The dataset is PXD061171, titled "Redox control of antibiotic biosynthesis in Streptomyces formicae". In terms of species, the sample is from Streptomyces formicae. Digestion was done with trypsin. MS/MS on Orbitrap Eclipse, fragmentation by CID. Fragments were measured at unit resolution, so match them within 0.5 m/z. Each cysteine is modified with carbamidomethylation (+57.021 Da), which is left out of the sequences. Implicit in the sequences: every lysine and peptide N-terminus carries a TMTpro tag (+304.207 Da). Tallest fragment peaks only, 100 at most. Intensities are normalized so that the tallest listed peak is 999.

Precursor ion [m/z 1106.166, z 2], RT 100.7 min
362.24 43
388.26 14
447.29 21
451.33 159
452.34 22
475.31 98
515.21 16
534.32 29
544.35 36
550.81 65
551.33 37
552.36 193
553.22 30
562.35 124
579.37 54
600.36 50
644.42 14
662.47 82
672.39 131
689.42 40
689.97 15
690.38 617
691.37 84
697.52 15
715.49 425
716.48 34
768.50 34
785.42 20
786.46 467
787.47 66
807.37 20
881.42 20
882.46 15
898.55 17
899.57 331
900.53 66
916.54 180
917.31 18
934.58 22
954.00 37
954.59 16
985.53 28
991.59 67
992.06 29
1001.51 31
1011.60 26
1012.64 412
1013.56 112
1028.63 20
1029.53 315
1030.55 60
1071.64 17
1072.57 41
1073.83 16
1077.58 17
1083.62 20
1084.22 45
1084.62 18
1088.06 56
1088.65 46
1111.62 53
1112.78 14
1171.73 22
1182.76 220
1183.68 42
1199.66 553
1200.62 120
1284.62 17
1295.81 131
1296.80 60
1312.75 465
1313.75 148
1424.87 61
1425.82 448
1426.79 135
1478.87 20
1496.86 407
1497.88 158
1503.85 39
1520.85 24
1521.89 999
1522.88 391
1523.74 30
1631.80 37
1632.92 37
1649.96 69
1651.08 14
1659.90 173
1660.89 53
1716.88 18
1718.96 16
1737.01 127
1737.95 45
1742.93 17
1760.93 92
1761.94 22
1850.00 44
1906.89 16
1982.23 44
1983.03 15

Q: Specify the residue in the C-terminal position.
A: K (lysine).

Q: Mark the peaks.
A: 451.33 = y1 +K, 552.36 = y2 +T, 715.49 = y3 +Y, 786.46 = y4 +A, 899.57 = y5 +L, 1012.64 = y6 +L, 1111.62 = y7 +V, 1182.76 = y8 +A, 1295.81 = y9 +L, 1424.87 = y10 +E, 1521.89 = y11 +P, 1649.96 = y12 +Q, 1737.01 = y13 +S, 1850.00 = y14 +L, 362.24 = b1 +G, 475.31 = b2 +L, 562.35 = b3 +S, 690.38 = b4 +Q, 787.47 = b5 +P, 916.54 = b6 +E, 1029.53 = b7 +L, 1199.66 = b9 +AV, 1312.75 = b10 +L, 1425.82 = b11 +L, 1496.86 = b12 +A, 1659.90 = b13 +Y, 1760.93 = b14 +T, 768.50 = y4-18, 1503.85 = y11-18, 1718.96 = y13-18, 544.35 = b3-18, 672.39 = b4-18, 1011.60 = b7-18, 1083.62 = b8-17, 1478.87 = b12-18, 447.29 = a2, 662.47 = a4, 1001.51 = a7, 1072.57 = a8, 1171.73 = a9, 452.34 = y1 M+1, 553.22 = y2 M+1, 691.37 = b4 M+1, 716.48 = y3 M+1, 900.53 = y5 M+1, 1013.56 = y6 M+1, 1030.55 = b7 M+1, 1112.78 = y7 M+1, 1183.68 = y8 M+1, 1200.62 = b9 M+1, 1296.80 = y9 M+1, 1313.75 = b10 M+1, 1426.79 = b11 M+1, 1497.88 = b12 M+1, 1522.88 = y11 M+1, 1651.08 = y12 M+1, 1660.89 = b13 M+1, 1737.95 = y13 M+1, 1761.94 = b14 M+1

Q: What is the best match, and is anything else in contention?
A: GLSQPELAVLLAYTK
ID confidence: 0.99

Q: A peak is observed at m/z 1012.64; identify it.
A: The peak at m/z 1012.64 is assigned to y6, which represents the last 6 residues (LLAYTK), charge 1+.

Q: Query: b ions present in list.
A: b1, b2, b3, b4, b5, b6, b7, b9, b10, b11, b12, b13 and b14.

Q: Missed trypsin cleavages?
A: Zero.